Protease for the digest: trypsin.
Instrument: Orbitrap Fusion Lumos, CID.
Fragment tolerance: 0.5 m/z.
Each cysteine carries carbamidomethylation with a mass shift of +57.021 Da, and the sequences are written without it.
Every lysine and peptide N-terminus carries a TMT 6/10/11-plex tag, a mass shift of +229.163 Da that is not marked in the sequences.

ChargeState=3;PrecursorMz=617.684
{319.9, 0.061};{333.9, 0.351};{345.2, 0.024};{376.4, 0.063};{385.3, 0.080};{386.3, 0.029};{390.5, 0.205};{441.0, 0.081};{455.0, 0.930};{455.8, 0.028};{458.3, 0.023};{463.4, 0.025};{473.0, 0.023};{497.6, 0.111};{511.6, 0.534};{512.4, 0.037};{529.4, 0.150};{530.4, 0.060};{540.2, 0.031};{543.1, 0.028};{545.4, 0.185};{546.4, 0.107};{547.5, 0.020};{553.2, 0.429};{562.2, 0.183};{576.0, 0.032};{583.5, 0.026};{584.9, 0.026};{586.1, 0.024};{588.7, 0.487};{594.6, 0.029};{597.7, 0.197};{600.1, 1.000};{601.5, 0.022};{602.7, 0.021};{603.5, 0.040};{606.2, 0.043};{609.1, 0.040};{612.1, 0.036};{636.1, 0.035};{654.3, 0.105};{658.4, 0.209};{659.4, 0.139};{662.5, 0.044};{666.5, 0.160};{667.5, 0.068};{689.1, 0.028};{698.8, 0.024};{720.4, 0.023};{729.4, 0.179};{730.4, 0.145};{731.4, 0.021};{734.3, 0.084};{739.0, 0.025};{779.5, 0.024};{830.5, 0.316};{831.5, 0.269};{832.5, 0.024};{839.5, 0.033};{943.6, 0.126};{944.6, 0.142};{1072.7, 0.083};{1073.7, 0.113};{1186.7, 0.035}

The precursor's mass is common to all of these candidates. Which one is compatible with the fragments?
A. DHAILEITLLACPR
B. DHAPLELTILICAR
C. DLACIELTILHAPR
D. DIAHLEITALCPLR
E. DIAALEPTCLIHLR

Choose D, DIAHLEITALCPLR.

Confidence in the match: 99%
Interpreted peaks:
y3: 385.3
y4: 545.4
y5: 658.4
y6: 729.4
y7: 830.5
y8: 943.6
y9: 1072.7
b1: 345.2
b2: 458.3
b3: 529.4
b4: 666.5
b4 2+: 333.9
b5: 779.5
b5 2+: 390.5
b6 2+: 455.0
b7 2+: 511.6
b8 2+: 562.2
b9 2+: 597.7
b10 2+: 654.3
b11 2+: 734.3
b8-H2O 2+: 553.2
y3 isotope: 386.3
b3 isotope: 530.4
b4 isotope: 667.5